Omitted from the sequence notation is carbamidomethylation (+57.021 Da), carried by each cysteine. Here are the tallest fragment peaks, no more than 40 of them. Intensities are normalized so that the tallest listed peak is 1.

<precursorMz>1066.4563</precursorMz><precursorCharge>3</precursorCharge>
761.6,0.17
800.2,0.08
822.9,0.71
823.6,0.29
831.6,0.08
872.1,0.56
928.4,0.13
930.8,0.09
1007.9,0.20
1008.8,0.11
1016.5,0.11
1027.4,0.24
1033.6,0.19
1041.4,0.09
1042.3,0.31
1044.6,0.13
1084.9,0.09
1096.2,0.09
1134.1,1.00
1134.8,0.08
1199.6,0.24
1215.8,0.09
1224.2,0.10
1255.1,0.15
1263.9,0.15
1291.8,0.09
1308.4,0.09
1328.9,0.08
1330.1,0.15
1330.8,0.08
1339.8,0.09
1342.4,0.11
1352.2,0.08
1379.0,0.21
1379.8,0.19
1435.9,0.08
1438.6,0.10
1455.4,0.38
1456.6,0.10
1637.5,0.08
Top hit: VDIITEEMPENALPS(ph)DEDDKDPNDPYR, 90%
Calculated monoisotopic mass: 3196.3432 Da
Precursor error: +1.2 ppm
Share of listed intensity explained: 48%
Bond coverage: 9 of 26
Source protein: AP-3 complex subunit delta-1 (Ap3d1, O54774)
Protein positions: 770-796
Order taken from the database: V1-I3, P9-A12, S15-R27
Interpreted peaks: 800.2 is b7; 823.6 is y13^2+; 872.1 is y14^2+; 928.4 is y15^2+; 1084.9 is y19-98^2+; 1134.1 is y19^2+; 1199.6 is y20^2+; 1263.9 is y21^2+; 1328.9 is y22^2+; 1330.1 is y23-98^2+; 1342.4 is b12; 1379.0 is y23^2+; 1435.9 is y24^2+; 1455.4 is b13

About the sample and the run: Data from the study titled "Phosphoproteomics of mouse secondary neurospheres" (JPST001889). Sample organism: Mus musculus. Recorded for this sample: material: secondary neurospheres (neural stem cells). The proteins underwent trypsin digestion. Mass spectrometer: LTQ Orbitrap. Expect fragment mass errors of up to 0.5 m/z.